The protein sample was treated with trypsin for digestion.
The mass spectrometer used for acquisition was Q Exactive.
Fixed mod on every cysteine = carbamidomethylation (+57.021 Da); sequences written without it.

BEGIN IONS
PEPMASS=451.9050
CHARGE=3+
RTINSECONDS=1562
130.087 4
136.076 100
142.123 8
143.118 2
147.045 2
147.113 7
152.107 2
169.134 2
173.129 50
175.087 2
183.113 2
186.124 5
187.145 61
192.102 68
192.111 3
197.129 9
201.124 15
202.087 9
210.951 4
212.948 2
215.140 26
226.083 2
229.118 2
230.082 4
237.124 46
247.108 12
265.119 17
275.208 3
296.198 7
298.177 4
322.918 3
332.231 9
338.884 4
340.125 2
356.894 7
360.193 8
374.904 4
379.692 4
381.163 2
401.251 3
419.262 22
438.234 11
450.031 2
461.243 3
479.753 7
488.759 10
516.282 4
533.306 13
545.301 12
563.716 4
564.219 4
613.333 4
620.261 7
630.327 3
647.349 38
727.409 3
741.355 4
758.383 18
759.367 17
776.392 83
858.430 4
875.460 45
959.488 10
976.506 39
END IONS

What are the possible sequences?
YTLTVENNSGKK
Est. probability: 0.99
Other contenders: none in contention

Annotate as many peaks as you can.
y1-NH3: 130.087
imm. Y: 136.076
y1: 147.113
internal-TV-CO: 173.129
internal-TV-H2O: 183.113
internal-GK: 186.124
internal-TL-CO: 187.145
internal-TL-H2O: 197.129
internal-TV: 201.124
internal-TL: 215.140
internal-VE: 229.118
a2: 237.124
b2-H2O: 247.108
b2: 265.119
y2: 275.208
y3: 332.231
b3-H2O: 360.193
y7-H2O(2+): 379.692
y4-H2O: 401.251
y4: 419.262
y8(2+): 438.234
b4-H2O: 461.243
y9-H2O(2+): 479.753
y9(2+): 488.759
y5-NH3: 516.282
y5: 533.306
y10(2+): 545.301
y6-NH3: 630.327
y6: 647.349
y7-H2O: 758.383
y7-NH3: 759.367
y7: 776.392
y8-NH3: 858.430
y8: 875.460
y9-NH3: 959.488
y9: 976.506

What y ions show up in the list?
y1, y2, y3, y4, y5, y6, y7, y8, y9 and y10.

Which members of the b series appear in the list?
b2.

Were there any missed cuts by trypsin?
n = 1; after K11.

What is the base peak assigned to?
m/z 136.076 = imm. Y; the immonium ion of tyrosine.